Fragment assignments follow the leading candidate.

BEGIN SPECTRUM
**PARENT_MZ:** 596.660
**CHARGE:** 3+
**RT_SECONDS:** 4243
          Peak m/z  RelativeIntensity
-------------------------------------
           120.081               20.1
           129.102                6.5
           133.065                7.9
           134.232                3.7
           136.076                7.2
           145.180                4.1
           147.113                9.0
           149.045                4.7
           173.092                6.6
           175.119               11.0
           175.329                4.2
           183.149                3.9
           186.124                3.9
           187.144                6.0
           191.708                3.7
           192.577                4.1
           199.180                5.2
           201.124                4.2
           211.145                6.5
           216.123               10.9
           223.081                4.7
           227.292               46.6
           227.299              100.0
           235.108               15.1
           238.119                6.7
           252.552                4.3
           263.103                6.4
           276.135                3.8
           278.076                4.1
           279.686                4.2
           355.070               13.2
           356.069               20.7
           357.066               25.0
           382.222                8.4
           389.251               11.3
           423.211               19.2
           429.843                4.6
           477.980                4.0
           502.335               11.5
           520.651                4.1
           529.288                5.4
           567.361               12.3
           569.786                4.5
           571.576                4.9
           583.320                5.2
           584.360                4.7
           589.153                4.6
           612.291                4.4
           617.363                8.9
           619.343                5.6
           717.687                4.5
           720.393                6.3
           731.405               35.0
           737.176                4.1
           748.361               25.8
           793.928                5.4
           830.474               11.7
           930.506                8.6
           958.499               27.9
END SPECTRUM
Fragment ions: y1 +R = 175.119 | y3 +TL = 389.251 | y4 +L = 502.335 | y5 +D = 617.363 | y6 +N = 731.405 | y7 +V = 830.474 | b2 +DF = 263.103 | b6 = 748.361 | b7^2+ +P = 423.211 | b8 +L = 958.499 | b9^2+ +V = 529.288 | y3-H2O^2+ = 186.124 | a2 = 235.108 | a8 = 930.506 | immonium F = 120.081
Leading candidate: DFSRLEPLVNDLTLR
Confidence: 99%
Modifications: none | Theoretical neutral mass: 1786.9577 Da | Matched intensity: 35% | From protein: Inhibitor of nuclear factor kappa-B kinase-interacting protein (IKBIP, Q70UQ0) | Protein's organism: Homo sapiens | Observed mass: 1786.958 Da | Stretches of unproven order: D1-F2, S3-E6, T13-L14

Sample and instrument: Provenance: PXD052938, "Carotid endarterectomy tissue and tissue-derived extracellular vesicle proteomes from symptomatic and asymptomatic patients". The sample comes from Homo sapiens. Protein digestion was performed with trypsin. The instrument in this experiment was Orbitrap Exploris 480; ions were fragmented by HCD.